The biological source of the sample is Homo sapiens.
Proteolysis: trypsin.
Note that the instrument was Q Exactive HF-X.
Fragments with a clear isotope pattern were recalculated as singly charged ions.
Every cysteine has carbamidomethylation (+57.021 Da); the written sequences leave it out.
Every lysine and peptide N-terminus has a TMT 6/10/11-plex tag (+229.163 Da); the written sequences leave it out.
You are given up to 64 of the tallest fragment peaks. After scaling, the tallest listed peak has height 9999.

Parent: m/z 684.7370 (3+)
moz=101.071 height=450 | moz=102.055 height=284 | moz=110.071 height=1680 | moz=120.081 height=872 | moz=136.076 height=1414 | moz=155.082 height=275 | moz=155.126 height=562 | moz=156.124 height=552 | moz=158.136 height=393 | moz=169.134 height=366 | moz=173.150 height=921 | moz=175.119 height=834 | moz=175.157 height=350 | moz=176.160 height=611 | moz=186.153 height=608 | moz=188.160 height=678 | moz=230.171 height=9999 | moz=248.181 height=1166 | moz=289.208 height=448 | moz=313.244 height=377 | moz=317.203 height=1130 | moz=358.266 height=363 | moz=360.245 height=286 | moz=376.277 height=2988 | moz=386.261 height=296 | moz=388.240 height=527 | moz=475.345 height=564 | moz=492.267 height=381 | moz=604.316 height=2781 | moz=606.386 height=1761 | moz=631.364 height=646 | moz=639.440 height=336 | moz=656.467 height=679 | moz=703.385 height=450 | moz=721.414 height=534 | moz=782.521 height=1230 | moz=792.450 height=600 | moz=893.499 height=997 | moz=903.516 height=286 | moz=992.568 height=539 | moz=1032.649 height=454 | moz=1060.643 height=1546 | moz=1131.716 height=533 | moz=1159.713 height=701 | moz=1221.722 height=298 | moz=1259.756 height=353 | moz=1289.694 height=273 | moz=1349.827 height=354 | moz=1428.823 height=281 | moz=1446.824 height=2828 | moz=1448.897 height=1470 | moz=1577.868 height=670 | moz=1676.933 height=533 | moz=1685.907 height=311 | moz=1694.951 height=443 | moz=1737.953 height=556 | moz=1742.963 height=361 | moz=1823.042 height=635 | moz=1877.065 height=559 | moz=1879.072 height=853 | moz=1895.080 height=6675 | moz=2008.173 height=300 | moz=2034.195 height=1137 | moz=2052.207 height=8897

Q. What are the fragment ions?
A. {"230.17": "intact tag", "2052.21": "parent", "376.28": "y1", "1446.82": "b10", "604.32": "b4", "606.39": "y3", "1060.64": "b6", "1448.90": "y9", "317.20": "b1", "893.50": "y6", "1159.71": "b7", "1577.87": "b11", "792.45": "y5", "475.35": "y2", "992.57": "y7", "721.41": "y4", "1676.93": "b12", "1131.72": "a7", "388.24": "b2", "1032.65": "a6", "703.39": "b5", "289.21": "a1", "358.27": "y1-H2O", "1349.83": "y8", "360.25": "a2", "1428.82": "b10-H2O"}

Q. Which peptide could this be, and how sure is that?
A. SATDVKVTADMVK
Certainty: 0.99
Other contenders: -

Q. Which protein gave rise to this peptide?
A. Laminin subunit beta-1 (LAMB1, P07942), residues 1584 to 1596.